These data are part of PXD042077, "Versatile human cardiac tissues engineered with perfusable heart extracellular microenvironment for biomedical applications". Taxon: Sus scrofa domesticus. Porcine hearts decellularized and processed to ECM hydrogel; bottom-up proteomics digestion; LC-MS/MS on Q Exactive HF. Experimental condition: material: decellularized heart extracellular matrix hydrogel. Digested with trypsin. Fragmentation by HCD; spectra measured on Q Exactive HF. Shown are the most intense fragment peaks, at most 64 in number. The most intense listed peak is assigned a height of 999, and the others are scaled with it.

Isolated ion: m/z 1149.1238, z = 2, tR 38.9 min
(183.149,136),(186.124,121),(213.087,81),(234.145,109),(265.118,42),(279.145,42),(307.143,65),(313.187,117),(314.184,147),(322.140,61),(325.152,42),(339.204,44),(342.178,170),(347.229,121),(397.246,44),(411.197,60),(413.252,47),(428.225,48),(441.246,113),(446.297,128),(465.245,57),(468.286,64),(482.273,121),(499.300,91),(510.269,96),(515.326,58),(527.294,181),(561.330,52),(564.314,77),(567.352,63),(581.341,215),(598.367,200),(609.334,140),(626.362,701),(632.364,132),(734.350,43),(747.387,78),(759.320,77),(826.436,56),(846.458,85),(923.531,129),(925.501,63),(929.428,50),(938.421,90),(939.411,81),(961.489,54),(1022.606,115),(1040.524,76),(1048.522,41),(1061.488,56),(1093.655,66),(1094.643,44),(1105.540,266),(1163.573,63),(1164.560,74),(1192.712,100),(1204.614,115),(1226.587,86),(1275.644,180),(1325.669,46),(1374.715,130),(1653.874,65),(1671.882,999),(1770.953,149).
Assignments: 186.124 [b1] | 234.145 [y2] | 313.187 [internal NVV] | 314.184 [b2] | 342.178 [internal QNV] | 347.229 [y3] | 397.246 [internal VVPT] | 411.197 [b3-NH3] | 428.225 [b3] | 441.246 [internal QNVV] | 446.297 [y4] | 468.286 [internal PTVVA] | 499.300 [a4] | 510.269 [b4-NH3] | 527.294 [b4] | 561.330 [y5] | 567.352 [internal PTVVAV] | 598.367 [a5] | 609.334 [b5-NH3] | 626.362 [b5] | 632.364 [y6] | 747.387 [y7] | 846.458 [y8] | 923.531 [b8] | 961.489 [y9] | 1022.606 [b9] | 1048.522 [y10] | 1105.540 [y11] | 1192.712 [b11] | 1204.614 [y12] | 1275.644 [y13] | 1374.715 [y14] | 1653.874 [y17-H2O] | 1671.882 [y17] | 1770.953 [y18]
Putative peptide: [+57.0215]-KQNVVPTVVAVGSDVDADVLSK 90%
Formula: C99H169N27O35; Monoisotopic mass: 2296.2274 Da; Error: +2.4 ppm; Explained intensity: 72%; Bond coverage: 18 of 21; Neutral mass: 2296.233 Da; Order not shown by the fragments: P6-V8, S21-K22